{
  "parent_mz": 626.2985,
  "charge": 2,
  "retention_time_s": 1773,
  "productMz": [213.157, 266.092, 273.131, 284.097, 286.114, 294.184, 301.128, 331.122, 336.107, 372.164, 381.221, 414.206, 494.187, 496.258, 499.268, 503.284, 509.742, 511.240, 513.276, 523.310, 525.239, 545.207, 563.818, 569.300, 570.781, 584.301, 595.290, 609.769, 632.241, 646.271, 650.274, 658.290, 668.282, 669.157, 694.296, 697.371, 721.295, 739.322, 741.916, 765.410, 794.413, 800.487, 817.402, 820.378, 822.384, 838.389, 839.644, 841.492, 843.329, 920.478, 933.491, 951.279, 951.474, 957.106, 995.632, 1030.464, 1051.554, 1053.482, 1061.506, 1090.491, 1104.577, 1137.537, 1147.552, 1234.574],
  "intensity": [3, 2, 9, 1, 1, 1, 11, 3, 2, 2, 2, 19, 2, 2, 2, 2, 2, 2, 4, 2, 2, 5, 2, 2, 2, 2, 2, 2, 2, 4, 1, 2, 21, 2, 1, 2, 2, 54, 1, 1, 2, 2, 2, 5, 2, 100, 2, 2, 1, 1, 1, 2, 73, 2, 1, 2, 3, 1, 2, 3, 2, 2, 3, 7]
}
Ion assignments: 294.184 [y2 +FK] | 668.282 [y6] | 739.322 [y7 +A] | 838.389 [y8 +V] | 951.474 [y9 +I] | 1137.537 [y10 +W] | 301.128 [b2 +NW] | 414.206 [b3 +I] | 513.276 [b4 +V] | 650.274 [y6-H2O] | 820.378 [y8-H2O] | 284.097 [b2-NH3] | 496.258 [b4-NH3] | 273.131 [a2] | 213.157 [int(IV)] | 331.122 [int(AGSD)]
Likeliest peptide: NWIVAGSDDFK
Estimated confidence: secure, 99%
Could also be: none in contention
Monoisotopic mass: 1250.5932 Da | Bonds covered: 6 of 10 | Protein: Coatomer subunit beta' (PDIGIT_LOCUS10236, A0A9W4XML4) | Observed mass: 1250.582 Da | Order not shown by the fragments: G6-D9, F10-K11

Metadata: The sample was sourced from Periconia digitata. Experimental condition: strain: Y3 (CNCM I-4278); material: mycelium. Digestion: trypsin. The mass spectrometer was timsTOF Pro.